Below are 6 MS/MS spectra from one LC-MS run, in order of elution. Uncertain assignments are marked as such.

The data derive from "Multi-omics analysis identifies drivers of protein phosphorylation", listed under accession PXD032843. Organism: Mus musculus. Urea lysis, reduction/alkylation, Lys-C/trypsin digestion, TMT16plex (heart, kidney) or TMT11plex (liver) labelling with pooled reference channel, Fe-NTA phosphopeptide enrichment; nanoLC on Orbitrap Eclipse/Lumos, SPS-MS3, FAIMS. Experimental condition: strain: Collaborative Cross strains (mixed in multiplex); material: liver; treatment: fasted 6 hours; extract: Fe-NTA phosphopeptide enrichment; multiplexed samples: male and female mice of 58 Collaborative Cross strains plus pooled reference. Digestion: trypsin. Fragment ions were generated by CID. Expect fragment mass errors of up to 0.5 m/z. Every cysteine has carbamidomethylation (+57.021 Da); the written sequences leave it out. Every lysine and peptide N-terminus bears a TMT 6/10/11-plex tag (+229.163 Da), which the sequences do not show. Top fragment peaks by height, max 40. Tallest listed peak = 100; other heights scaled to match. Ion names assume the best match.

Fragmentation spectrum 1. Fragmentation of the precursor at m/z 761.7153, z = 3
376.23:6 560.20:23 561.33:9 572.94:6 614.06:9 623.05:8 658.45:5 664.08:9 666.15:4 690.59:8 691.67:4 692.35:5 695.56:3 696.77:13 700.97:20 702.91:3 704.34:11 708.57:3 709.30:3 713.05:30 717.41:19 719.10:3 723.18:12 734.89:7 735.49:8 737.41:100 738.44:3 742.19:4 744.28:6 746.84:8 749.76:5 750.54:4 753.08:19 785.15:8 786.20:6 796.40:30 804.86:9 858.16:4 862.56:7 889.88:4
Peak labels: 376.23 (y1), 560.20 (y3), 623.05 (b9++), 700.97 (b11-H3PO4++), 561.33 (y3 iso1)
Peptide call: DRDEVAVETSS(ph)PQPSK (confidence 80%); DRDEVAVETS(ph)SPQPSK (confidence 5%)
These differ only in where the modification sits.

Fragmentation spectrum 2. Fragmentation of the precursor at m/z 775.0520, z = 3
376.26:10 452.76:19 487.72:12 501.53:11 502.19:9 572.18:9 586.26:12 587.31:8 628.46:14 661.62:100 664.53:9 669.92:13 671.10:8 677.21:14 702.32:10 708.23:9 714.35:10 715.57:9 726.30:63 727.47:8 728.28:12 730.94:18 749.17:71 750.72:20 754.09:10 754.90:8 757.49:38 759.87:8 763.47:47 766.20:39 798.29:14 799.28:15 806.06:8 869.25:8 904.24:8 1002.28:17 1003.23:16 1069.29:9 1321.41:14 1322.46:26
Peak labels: 586.26 (y6), 798.29 (y8), 1321.41 (y14), 661.62 (y14++), 759.87 (y16++), 806.06 (b6), 1002.28 (b8), 628.46 (b11++), 728.28 (b13++), 763.47 (b14++), 708.23 (b6-H3PO4), 714.35 (b14-H3PO4++), 501.53 (b8++ or b9-H3PO4++)
Peptide call: GS(ph)GTGHPVPGVAQAPDSPAGVR (confidence 55%); GSGT(ph)GHPVPGVAQAPDSPAGVR (confidence 35%)
These differ only in where the modification sits.

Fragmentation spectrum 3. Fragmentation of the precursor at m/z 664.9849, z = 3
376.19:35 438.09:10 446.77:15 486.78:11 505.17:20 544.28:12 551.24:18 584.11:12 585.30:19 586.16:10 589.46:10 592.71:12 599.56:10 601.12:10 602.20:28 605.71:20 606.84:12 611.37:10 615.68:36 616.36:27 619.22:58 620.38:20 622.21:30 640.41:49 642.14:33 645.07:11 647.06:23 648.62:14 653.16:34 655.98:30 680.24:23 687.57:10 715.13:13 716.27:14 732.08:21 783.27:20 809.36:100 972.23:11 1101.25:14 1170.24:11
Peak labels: 376.19 (y1), 505.17 (y2), 619.22 (y3), 446.77 (y5++), 592.71 (y7++), 680.24 (b4), 972.23 (b6), 486.78 (b6++), 1101.25 (b7), 551.24 (b7++), 687.57 (b9++), 809.36 (b11++), 602.20 (y3-NH3), 622.21 (b8-H2O++), 620.38 (y3 iso1)
Peptide call: SS(ph)PVEYECINEK (confidence 85%); S(ph)SPVEYECINEK (confidence 10%)
These differ only in where the modification sits.
Order not shown by the fragments: S1-V4, C8-I9

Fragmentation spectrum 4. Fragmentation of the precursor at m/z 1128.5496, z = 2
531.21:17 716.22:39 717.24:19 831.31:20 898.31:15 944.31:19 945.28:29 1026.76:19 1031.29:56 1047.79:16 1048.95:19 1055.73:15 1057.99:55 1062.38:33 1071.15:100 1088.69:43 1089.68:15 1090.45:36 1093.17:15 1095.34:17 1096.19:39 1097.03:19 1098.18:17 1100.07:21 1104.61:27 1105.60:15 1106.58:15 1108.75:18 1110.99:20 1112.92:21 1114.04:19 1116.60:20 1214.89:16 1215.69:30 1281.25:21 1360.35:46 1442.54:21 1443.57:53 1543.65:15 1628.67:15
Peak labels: 531.21 (y4), 716.22 (y6), 831.31 (b5), 944.31 (b6), 898.31 (y8-H2O), 1442.54 (b11-H3PO4), 717.24 (y6 iso1)
Peptide call: EEQSQITS(ph)QVTGQIGWR (confidence 35%); EEQSQITSQVT(ph)GQIGWR (confidence 25%); EEQSQIT(ph)SQVTGQIGWR (confidence 20%)
These differ only in where the modification sits.

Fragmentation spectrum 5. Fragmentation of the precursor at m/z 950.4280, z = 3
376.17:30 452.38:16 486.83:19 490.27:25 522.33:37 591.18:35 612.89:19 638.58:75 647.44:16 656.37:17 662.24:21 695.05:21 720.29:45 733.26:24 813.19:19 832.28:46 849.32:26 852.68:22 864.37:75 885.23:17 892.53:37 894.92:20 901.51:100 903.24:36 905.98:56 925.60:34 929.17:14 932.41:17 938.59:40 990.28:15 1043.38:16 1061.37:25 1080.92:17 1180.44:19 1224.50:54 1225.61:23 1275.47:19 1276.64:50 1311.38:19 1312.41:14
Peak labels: 376.17 (y1), 490.27 (y2), 591.18 (y3), 720.29 (y4), 849.32 (y5), 813.19 (y11++), 894.92 (y12++), 662.24 (b3), 733.26 (b4), 832.28 (b5), 903.24 (b6), 452.38 (b6++), 990.28 (b7), 1061.37 (b8), 1224.50 (b9), 612.89 (b9++), 656.37 (b10++), 1180.44 (b18++), 1043.38 (b8-H2O), 647.44 (b10-H2O++), 1080.92 (b17-H3PO4++), 1225.61 (b9 iso1)
Peptide call: M(ox)WVAVASAYSYS(ph)DDEEETNK (confidence 90%); M(ox)WVAVASAYS(ph)YSDDEEETNK (confidence 5%)
These differ only in where the modification sits.
Order not shown by the fragments: M1-V3, Y11-E15

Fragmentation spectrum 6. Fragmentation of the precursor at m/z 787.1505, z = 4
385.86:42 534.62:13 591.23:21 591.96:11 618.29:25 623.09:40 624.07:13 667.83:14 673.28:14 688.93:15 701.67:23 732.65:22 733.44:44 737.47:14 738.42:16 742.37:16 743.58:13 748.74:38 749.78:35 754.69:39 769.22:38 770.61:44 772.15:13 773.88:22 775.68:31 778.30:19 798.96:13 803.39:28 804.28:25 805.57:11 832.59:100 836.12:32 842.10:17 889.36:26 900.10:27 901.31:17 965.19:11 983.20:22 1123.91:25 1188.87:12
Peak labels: 623.09 (y5), 618.29 (y9++), 775.68 (y11++), 832.59 (y13++), 889.36 (y14++), 983.20 (y16++), 1123.91 (y19++), 742.37 (b5), 770.61 (b14++), 798.96 (b15++), 624.07 (y5 iso1)
Peptide call: GLNLDGTPALSTLGGFS(ph)PASKPSS(ph)PR (confidence 60%); GLNLDGTPALSTLGGFS(ph)PASKPS(ph)SPR (confidence 20%)
These differ only in where the modification sits.